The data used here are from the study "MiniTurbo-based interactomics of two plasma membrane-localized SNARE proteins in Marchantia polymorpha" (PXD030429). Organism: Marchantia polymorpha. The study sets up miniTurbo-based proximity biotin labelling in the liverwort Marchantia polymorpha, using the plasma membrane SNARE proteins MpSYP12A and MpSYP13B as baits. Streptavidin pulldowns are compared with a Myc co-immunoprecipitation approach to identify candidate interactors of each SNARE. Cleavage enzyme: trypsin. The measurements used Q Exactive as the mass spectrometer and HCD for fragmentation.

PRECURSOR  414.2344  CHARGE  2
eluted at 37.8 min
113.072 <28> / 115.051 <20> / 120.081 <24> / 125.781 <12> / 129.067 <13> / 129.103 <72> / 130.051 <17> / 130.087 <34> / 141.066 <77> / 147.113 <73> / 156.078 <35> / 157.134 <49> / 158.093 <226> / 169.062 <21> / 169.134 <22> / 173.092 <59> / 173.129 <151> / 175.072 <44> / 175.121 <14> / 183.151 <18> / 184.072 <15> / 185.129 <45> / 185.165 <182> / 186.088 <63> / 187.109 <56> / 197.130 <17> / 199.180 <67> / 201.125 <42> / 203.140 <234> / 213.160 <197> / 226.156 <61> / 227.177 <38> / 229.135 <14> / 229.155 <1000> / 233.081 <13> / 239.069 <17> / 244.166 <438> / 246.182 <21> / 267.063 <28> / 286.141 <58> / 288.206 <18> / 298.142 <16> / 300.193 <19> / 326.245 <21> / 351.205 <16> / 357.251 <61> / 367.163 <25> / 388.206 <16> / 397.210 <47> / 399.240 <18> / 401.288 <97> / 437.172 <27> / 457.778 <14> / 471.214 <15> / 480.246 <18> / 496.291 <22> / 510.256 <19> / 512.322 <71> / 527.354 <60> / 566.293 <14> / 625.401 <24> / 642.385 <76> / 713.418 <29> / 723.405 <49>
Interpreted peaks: {"129.10": "y1-H2O", "130.09": "y1-NH3", "147.11": "y1", "158.09": "a2", "169.06": "b2-NH3", "186.09": "b2", "226.16": "y2-H2O", "244.17": "y2", "286.14": "internal DGL", "357.25": "y3", "527.35": "y5", "566.29": "b6-H2O", "642.39": "y6", "713.42": "y7"}
Matches:
1. NADGLLPK 99%
Modified residues: none
Elemental formula: C36H62N10O12
Error: -0.7 ppm
Explained intensity: 29%
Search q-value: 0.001
Source protein: Uncharacterized protein (AXG93_4492s1540, A0A176W6C3)
Protein's organism: Marchantia polymorpha
Measured neutral mass: 826.454 Da
Stretches of unproven order: G4-L5